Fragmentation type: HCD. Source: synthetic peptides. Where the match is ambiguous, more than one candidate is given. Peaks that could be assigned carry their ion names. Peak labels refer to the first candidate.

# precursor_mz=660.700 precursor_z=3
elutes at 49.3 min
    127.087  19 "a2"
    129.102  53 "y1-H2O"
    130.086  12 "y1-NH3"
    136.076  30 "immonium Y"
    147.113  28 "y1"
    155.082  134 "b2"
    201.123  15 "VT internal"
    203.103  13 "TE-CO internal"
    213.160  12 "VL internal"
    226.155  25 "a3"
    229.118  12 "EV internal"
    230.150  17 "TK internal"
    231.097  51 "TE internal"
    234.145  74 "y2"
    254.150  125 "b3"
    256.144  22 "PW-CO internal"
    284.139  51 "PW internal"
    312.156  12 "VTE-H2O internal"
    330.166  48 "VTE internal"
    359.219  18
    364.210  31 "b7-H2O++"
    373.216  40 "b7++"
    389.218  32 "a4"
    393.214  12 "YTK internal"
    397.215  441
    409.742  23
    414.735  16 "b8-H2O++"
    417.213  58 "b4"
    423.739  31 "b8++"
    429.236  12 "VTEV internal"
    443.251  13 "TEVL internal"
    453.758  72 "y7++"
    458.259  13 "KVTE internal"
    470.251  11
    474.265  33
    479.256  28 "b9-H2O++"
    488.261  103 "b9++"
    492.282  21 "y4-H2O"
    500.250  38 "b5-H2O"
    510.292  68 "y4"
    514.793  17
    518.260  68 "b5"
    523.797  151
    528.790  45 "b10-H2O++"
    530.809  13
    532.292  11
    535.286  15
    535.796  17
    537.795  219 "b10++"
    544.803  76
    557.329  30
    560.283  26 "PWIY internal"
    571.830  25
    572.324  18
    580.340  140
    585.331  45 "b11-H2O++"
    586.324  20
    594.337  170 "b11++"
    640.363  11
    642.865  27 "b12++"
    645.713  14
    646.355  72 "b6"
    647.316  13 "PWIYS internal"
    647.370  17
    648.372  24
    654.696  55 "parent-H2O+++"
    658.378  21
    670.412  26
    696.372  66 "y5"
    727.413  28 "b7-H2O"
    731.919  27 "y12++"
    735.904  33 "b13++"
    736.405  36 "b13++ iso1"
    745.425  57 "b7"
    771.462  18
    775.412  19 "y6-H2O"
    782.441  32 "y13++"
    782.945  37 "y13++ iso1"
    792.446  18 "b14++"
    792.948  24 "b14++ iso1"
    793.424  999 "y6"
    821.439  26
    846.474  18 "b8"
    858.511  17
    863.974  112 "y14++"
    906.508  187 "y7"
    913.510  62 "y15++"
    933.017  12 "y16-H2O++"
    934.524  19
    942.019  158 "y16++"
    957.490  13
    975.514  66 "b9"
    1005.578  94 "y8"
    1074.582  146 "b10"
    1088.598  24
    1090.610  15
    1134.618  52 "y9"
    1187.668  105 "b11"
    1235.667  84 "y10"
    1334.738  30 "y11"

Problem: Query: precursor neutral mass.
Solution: 1979.078 Da [(m/z − 1.00728) × 3].

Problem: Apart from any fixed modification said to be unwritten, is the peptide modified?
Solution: No modification to report.

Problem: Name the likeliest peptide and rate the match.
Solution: PGVYTKVTEVLPWIYSK
Assignment confidence: almost certain, 99%
Alternative assignments: none found

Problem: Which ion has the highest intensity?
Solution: You are looking at y6 at m/z 793.424, which corresponds to the last 6 residues (PWIYSK), charge 1+.